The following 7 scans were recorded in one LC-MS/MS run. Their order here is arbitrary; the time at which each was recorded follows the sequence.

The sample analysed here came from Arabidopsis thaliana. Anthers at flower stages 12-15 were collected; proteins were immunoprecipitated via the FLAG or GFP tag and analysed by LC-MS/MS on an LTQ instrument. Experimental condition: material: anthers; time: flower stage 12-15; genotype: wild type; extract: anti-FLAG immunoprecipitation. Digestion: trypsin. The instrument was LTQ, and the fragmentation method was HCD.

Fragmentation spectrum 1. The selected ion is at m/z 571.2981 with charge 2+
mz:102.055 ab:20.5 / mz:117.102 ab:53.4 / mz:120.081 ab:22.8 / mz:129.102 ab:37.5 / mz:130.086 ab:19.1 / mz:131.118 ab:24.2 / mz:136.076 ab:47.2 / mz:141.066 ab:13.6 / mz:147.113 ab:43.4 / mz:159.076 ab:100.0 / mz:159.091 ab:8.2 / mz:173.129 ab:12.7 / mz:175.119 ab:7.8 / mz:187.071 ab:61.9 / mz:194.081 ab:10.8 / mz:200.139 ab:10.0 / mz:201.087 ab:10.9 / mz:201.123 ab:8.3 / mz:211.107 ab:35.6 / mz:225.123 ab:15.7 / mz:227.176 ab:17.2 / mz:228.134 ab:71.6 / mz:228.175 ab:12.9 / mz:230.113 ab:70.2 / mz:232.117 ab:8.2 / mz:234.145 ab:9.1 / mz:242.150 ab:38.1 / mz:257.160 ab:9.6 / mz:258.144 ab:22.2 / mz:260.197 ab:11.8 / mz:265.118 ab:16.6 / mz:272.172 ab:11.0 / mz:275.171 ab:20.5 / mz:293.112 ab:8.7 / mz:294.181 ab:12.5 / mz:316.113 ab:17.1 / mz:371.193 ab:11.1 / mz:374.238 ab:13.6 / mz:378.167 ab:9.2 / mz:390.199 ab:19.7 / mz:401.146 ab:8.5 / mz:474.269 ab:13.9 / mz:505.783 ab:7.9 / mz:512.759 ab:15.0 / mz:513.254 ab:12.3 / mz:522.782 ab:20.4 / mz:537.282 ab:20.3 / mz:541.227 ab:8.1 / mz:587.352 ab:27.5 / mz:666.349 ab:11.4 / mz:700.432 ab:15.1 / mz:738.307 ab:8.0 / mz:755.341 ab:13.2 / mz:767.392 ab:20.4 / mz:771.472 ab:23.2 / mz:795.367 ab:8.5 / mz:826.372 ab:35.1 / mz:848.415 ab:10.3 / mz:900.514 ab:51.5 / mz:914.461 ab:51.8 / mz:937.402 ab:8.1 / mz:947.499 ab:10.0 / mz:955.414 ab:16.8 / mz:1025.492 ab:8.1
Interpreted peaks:
y1 147.113
y2 275.171
y3 374.238
y5 666.349
y6 767.392
y7 914.461
b2 228.134
y1-H2O 129.102
y1-NH3 130.086
y2-H2O 257.160
y2-NH3 258.144
y8-NH3 1025.492
y8-H2O(2+) 512.759
y8-NH3(2+) 513.254
b2-NH3 211.107
a2 200.139
int(FTE) 378.167
int(FTEY) 541.227
immonium E 102.055
immonium F 120.081
immonium Y 136.076
Rank 1: VQFTEYVQK
ID confidence: confident, 99%
Retention time: 25.4 min

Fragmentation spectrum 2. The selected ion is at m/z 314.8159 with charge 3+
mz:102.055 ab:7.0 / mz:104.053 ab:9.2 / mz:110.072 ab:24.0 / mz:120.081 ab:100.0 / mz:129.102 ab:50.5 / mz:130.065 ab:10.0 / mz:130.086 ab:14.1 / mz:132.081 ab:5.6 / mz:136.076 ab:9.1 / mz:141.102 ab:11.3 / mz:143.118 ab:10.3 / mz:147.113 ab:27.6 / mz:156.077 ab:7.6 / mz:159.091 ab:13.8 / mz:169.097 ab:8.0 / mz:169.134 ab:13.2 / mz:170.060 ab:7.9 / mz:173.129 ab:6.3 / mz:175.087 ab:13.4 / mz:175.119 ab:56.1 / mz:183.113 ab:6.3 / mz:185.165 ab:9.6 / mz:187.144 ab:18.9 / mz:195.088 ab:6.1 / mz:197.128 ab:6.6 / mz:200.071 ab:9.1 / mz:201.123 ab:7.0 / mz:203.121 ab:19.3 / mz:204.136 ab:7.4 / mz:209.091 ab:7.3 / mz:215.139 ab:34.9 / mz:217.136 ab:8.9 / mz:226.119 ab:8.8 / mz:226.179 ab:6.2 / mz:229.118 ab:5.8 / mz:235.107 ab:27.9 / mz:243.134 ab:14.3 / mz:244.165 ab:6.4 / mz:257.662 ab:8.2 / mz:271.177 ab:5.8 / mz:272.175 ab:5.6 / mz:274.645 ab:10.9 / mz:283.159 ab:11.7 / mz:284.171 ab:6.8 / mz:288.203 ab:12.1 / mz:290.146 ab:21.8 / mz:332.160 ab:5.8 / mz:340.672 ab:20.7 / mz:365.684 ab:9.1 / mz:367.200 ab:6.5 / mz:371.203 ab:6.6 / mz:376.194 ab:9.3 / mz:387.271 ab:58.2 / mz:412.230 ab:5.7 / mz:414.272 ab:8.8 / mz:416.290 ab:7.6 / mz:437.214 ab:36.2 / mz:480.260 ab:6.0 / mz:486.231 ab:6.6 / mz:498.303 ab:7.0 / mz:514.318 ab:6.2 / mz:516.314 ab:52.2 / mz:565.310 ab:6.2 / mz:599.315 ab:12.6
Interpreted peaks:
y1 175.119
y2 290.146
y3 437.214
y4 565.310
y4(2+) 283.159
y5(2+) 340.672
y4-NH3(2+) 274.645
y5-NH3(2+) 332.160
a2 235.107
immonium F 120.081
Rank 1: DFDKFDR
ID confidence: confident, 99%
Retention time: 14.5 min

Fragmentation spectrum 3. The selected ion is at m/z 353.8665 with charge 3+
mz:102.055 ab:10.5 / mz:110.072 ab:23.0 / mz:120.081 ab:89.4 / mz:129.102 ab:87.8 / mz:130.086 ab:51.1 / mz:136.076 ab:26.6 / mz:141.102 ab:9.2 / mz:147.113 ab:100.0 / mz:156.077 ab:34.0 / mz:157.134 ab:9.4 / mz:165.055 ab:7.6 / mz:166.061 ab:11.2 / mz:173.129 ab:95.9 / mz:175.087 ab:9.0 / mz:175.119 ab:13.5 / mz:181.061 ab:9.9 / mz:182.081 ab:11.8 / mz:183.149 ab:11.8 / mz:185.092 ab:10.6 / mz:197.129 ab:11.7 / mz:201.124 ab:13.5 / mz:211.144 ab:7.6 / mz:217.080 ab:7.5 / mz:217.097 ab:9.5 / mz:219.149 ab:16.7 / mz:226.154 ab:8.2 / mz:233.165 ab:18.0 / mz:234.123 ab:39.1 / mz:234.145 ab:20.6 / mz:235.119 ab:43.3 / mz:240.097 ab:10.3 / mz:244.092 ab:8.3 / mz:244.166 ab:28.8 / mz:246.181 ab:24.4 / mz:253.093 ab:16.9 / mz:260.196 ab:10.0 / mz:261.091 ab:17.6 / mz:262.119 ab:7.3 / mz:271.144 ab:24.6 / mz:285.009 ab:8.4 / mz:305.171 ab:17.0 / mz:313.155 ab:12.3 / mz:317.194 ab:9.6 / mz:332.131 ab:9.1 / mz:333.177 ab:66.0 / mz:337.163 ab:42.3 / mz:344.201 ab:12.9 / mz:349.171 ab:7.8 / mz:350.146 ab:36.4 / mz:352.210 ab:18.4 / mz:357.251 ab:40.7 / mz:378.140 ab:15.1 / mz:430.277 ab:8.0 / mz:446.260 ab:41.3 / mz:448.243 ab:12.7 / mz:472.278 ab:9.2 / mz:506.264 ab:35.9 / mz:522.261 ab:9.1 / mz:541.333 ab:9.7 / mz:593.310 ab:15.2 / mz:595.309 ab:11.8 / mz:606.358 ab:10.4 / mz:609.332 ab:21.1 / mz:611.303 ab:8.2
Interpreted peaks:
y1 147.113
y2 244.166
y5 606.358
y6(2+) 352.210
y1-H2O 129.102
y1-NH3 130.086
y2-H2O 226.154
b8-H2O(2+) 448.243
immonium F 120.081
Rank 1: LQDPSFKPK
ID confidence: fairly confident, 95%
Retention time: 13.3 min

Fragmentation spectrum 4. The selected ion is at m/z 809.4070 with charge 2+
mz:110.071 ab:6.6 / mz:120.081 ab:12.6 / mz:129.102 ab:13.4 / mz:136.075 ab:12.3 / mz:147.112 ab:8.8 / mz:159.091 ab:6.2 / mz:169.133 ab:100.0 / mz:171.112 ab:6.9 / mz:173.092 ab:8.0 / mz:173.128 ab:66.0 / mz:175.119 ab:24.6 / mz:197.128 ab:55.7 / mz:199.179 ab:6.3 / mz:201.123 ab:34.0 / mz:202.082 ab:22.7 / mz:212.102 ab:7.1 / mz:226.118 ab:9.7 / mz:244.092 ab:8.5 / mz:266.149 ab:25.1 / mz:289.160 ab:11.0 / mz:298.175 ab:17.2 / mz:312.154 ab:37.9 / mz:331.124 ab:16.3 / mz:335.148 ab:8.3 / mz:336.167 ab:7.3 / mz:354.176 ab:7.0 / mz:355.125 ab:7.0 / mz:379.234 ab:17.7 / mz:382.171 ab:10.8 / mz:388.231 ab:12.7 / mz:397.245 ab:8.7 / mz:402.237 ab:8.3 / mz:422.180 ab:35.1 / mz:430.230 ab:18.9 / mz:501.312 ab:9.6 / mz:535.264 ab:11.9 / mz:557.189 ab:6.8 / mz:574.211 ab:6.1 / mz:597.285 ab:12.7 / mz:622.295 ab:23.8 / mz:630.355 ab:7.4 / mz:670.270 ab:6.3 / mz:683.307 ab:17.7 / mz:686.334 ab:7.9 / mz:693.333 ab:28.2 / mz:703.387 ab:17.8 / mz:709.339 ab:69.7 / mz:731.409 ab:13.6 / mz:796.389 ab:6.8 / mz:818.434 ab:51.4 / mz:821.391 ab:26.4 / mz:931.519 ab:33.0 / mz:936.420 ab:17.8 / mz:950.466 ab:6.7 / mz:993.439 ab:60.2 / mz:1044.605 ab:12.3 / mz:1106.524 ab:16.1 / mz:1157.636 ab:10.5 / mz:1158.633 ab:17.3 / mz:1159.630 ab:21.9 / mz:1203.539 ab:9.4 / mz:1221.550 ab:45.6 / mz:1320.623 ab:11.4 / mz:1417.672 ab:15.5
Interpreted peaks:
y1 175.119
y2 289.160
y3 388.231
y4 501.312
y5 630.355
y6 731.409
y7 818.434
y8 931.519
y9 1044.605
y10 1159.630
b2 202.082
b3 331.124
b5 574.211
b5-NH3 557.189
b6-NH3 670.270
Rank 1: SNEQDLLSTEIVNR
ID confidence: confident, 99%
Retention time: 35.3 min

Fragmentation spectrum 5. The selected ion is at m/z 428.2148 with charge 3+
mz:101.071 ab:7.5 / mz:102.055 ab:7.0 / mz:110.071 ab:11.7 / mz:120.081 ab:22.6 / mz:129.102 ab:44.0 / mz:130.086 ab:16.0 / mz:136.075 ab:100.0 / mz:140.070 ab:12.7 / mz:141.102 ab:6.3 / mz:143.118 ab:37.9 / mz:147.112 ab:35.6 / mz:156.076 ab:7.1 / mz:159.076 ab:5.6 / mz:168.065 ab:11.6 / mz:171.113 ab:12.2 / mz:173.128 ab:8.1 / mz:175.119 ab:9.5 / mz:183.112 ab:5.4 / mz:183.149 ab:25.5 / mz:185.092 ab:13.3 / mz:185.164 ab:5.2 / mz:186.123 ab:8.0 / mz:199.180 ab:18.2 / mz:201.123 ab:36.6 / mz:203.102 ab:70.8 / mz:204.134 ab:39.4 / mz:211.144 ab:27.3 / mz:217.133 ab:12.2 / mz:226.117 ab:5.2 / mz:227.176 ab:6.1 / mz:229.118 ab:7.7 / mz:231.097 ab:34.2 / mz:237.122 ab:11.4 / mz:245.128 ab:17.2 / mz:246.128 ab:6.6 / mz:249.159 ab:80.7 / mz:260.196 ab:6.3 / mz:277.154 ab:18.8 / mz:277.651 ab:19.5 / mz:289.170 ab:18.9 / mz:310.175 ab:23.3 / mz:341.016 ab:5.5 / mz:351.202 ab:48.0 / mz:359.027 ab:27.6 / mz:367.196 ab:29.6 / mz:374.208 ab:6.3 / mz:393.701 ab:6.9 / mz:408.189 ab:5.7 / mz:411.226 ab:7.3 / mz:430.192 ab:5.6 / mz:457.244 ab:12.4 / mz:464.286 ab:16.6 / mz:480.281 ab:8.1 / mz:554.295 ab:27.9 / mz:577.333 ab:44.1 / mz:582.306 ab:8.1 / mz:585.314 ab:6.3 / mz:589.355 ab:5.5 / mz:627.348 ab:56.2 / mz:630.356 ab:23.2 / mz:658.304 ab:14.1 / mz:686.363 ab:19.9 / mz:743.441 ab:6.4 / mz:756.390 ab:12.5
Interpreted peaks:
y1 147.112
y2 310.175
y3 457.244
y4 554.295
y4(2+) 277.651
b2 229.118
b6 658.304
y1-H2O 129.102
y1-NH3 130.086
a2 201.123
int(PFY) 408.189
int(DKDA) 430.192
immonium F 120.081
immonium Y 136.075
Rank 1: DLDKDAAPFYK
ID confidence: confident, 99%
Retention time: 23.9 min

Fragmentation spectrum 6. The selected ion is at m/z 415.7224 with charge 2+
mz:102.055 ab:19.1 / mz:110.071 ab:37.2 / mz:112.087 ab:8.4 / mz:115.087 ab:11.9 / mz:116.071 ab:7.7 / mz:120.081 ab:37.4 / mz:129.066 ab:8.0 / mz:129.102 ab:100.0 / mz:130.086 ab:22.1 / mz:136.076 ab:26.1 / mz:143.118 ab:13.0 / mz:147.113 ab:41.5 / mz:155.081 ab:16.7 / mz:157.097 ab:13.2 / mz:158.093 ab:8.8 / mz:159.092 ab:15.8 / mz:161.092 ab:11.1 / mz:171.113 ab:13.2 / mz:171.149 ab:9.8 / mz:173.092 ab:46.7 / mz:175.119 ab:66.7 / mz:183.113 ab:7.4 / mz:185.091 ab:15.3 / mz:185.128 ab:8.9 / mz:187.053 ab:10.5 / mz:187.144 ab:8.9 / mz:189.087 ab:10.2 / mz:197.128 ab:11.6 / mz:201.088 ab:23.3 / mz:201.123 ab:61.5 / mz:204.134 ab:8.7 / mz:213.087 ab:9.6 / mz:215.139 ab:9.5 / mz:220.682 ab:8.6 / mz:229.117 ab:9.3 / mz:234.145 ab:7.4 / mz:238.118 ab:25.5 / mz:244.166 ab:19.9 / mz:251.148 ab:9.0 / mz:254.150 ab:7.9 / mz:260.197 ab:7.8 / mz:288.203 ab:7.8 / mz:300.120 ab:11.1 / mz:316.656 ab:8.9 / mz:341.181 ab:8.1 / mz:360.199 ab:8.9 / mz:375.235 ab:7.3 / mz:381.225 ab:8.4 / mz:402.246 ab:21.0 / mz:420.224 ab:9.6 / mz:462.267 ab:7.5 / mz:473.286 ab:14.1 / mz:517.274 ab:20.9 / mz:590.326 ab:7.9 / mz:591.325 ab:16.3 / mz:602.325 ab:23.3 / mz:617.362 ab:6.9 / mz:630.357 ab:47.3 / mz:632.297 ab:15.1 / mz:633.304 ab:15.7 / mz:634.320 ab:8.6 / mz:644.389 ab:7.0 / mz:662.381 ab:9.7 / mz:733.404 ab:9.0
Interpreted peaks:
y1 175.119
y2 288.203
y3 402.246
y4 517.274
y5 630.357
b2 201.088
y1-NH3 158.093
a2 173.092
immonium E 102.055
immonium R-NH3 112.087
Rank 1: AELDNLR
ID confidence: fairly confident, 95%
Retention time: 14.2 min

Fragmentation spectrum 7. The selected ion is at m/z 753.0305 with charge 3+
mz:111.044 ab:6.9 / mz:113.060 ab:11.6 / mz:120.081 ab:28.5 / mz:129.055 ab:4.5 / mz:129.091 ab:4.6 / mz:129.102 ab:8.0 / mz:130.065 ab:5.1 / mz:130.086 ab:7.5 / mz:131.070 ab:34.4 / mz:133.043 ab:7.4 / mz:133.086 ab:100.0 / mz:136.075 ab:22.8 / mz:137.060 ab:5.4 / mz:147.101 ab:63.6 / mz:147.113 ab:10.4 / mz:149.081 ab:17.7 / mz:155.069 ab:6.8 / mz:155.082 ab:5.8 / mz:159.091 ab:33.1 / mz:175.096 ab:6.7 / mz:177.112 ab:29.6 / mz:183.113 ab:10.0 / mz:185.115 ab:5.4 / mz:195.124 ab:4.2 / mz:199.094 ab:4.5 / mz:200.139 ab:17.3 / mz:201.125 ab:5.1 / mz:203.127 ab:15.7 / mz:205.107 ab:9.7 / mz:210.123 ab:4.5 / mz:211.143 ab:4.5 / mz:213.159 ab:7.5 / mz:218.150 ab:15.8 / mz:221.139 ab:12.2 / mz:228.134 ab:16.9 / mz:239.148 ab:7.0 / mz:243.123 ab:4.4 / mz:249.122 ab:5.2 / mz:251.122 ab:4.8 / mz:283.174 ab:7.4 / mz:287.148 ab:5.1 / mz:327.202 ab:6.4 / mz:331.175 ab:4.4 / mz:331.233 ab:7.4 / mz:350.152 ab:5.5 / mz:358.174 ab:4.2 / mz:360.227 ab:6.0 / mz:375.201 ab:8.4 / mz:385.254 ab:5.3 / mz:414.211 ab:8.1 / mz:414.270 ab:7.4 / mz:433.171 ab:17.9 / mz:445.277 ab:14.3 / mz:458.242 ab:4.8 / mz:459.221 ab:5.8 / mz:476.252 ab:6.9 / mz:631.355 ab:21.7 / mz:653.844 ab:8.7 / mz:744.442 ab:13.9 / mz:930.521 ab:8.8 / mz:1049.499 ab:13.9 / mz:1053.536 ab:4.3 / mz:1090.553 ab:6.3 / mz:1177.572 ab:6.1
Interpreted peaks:
y1 147.113
y2 218.150
y3 331.233
y4 445.277
y5 631.355
y6 744.442
y7 930.521
y8 1090.553
y9 1177.572
b2 228.134
b3 375.201
b4 476.252
y1-H2O 129.102
y1-NH3 130.086
y2-NH3 201.125
b2-H2O 210.123
b3-NH3 358.174
b4-H2O 458.242
b4-NH3 459.221
a2 200.139
int(LWN) 414.211
int(PGYD) 433.171
immonium F 120.081
immonium C(cam) 133.043
immonium Y 136.075
immonium W 159.091
Rank 1: QVFTPGYDATSC(cam)WLWNLAK
ID confidence: confident, 99%
Retention time: 54.0 min